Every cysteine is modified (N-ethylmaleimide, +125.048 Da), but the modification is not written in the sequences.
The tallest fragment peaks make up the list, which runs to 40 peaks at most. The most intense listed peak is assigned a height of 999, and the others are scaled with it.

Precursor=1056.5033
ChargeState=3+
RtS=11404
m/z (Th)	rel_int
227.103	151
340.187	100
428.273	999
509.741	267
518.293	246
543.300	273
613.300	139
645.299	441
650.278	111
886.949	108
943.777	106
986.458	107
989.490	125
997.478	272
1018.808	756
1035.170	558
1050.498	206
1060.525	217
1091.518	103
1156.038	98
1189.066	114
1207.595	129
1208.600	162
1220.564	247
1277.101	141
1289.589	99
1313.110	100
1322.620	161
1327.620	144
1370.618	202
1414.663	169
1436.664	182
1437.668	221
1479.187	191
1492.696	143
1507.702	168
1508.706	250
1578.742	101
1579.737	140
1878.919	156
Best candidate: LPESSTIEEFKQNLFDGVDM[Oxidation]VNDDPRR (0.90)
PTMs: oxidation on M20
Monoisotopic mass: 3166.4877 Da
Bonds covered: 12 of 26
Measured neutral mass: 3166.488 Da
Order not shown by the fragments: F10-D16, G17-D19, M20-D23, P25-R27
Fragment matches:
internal PE	227.10
b3	340.19
y3	428.27
y8++	509.74
y4	543.30
y11-CH4SO++	613.30
y11++	645.30
b9	986.46
y26+++	1018.81
p-CH4SO+++	1035.17
p-H2O+++	1050.50
y18++	1091.52
y19++	1156.04
y20++	1220.56
y21++	1277.10
y11	1289.59
b23++	1313.11
y22++	1327.62
b24++	1370.62
y24++	1414.66
y25++	1479.19
b16	1878.92

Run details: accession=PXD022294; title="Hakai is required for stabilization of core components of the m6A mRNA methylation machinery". Taxon: Drosophila melanogaster. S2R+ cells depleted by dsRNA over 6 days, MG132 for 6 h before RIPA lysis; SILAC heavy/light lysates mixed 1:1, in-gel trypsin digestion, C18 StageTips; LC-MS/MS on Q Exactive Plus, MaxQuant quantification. The sample: strain: S2R+; material: cells; genotype: control knockdown (lacZ dsRNA). Peptides were produced with trypsin as the protease. The spectra come from Q Exactive Plus, and fragmentation was by HCD.